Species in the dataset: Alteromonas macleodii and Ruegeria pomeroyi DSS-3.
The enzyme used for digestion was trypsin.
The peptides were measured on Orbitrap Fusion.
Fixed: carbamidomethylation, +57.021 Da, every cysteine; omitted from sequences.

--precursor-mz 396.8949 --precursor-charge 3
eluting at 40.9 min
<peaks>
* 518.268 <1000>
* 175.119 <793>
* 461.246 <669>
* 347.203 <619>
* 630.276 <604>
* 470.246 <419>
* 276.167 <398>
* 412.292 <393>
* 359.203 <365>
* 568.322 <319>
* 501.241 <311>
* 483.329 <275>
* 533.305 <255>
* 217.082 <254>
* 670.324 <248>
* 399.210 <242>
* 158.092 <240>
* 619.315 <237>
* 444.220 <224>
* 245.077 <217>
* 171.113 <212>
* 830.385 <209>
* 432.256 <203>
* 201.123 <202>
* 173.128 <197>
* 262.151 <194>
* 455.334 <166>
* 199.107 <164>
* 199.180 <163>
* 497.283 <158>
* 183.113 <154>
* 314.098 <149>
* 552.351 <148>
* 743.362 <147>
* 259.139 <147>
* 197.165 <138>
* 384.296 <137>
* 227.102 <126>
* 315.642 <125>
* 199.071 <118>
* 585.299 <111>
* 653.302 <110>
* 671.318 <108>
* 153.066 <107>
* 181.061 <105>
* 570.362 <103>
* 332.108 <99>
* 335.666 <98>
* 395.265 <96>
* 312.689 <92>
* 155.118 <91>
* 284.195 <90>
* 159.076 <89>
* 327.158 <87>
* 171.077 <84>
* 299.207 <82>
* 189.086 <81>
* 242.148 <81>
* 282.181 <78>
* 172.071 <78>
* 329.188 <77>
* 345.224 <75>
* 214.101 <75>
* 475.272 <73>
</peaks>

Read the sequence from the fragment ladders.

Precursor: m/z 396.8949; charge: 3+; neutral mass: 1187.663 Da.

y fragments, read from the C-terminus, starting with one water and one proton (19.018):
y1 175.119: +156.101 = R
y2 276.167: +101.048 = T
y3 347.203: +71.036 = A
y4 461.246: +114.043 = N
y5 518.268: +57.022 = G
y6 619.315: +101.047 = T
From the last y ion to the whole peptide (MH+): 569.36 = a gap, left open

Take a proton (1.007) as the start and read the b series from the N-terminus:
b ion 299.207: +298.200 = a gap, left open
b ion 412.292: +113.085 = L/I
b ion 483.329: +71.037 = A
b ion 570.362: +87.033 = S

Putting the steps together: {298.200}LASTGNATR. This is not a full sequence. I and L are not distinguished.

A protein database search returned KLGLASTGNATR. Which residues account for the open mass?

298.200 Da is KLG, whose residues add up to 298.200.
The whole peptide comes to 1187.662 Da, against 1187.663 measured.

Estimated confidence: 99%
Peak identities: y(5) at 518.268; y(1) at 175.119; y(4) at 461.246; y(3) at 347.203; y(2) at 276.167; b(4) at 412.292; y(5)-NH3 at 501.241; b(5) at 483.329; y(1)-NH3 at 158.092; y(6) at 619.315; y(4)-NH3 at 444.220; LG internal at 171.113; a(5) at 455.334; b(6)-H2O at 552.351; y(2)-NH3 at 259.139; a(4) at 384.296; b(6) at 570.362; b(4)-NH3 at 395.265; LGL internal at 284.195; AS internal at 159.076; ST-H2O internal at 171.077; b(3) at 299.207; ST internal at 189.086; GLA internal at 242.148; b(3)-NH3 at 282.181; GN internal at 172.071
Probably co-isolated: LDESLCAHSR (3+), giving y(2) at 262.151; y(3) at 399.210; y(4) at 470.246; y(5) at 630.276; y(6) at 743.362